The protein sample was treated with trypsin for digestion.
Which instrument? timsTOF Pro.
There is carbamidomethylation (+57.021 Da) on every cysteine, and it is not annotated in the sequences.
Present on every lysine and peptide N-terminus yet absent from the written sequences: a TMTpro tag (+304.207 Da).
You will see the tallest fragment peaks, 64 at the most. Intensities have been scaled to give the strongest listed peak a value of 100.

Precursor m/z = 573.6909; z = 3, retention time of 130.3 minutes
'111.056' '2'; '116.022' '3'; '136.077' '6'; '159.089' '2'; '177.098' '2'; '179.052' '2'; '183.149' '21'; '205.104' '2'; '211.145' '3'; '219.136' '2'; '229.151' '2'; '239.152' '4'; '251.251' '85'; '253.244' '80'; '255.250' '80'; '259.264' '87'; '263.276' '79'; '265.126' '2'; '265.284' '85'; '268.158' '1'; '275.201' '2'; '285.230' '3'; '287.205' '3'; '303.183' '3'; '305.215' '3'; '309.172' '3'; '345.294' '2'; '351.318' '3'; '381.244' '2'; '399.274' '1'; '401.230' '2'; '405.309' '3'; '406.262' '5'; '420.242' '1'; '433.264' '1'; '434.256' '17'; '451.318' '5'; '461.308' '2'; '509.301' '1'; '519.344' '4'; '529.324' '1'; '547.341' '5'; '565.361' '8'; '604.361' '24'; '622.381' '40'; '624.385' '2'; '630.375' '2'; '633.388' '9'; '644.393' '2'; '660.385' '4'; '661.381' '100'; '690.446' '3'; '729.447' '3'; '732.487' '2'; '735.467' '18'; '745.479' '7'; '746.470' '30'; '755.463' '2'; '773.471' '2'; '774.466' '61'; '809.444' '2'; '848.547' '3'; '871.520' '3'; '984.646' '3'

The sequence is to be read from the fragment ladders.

The neutral mass of the precursor (m/z 573.6909, 3+) is 1718.051 Da.

From the C-terminus, the y series, with water plus one proton (19.018) as its origin:
y1 451.318: +432.300 = K(+304.21)
y2 565.361: +114.043 = N
y3 622.381: +57.020 = G
y4 735.467: +113.086 = L/I
y5 848.547: +113.080 = L/I
MH+ - last y ion: 870.51 = a gap (residues unknown)

b ladder, read from the N-terminal end, beginning with a proton (1.007):
b1 434.256: +433.249 = E with the terminal +304.21
b2 547.341: +113.085 = L/I
b3 604.361: +57.020 = G
b4 661.381: +57.020 = G
b5 774.466: +113.085 = L/I
b6 871.520: +97.054 = P

The matching peptide is ELGGIPIIGNK; 1718.059 Da is its calculated mass. The steps do not tell L from I, so the letters chosen there are not shown by the ladders.

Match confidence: 99%
Peaks accounted for: y3-NH3^2 at 303.183; intact tag at 305.215; a1 at 406.262; b1 at 434.256; y1 at 451.318; a2 at 519.344; b2-H2O at 529.324; b2 at 547.341; y2 at 565.361; b3 at 604.361; y3 at 622.381; a4 at 633.388; b4 at 661.381; y4 at 735.467; a5 at 746.470; b5 at 774.466; y5 at 848.547; b6 at 871.520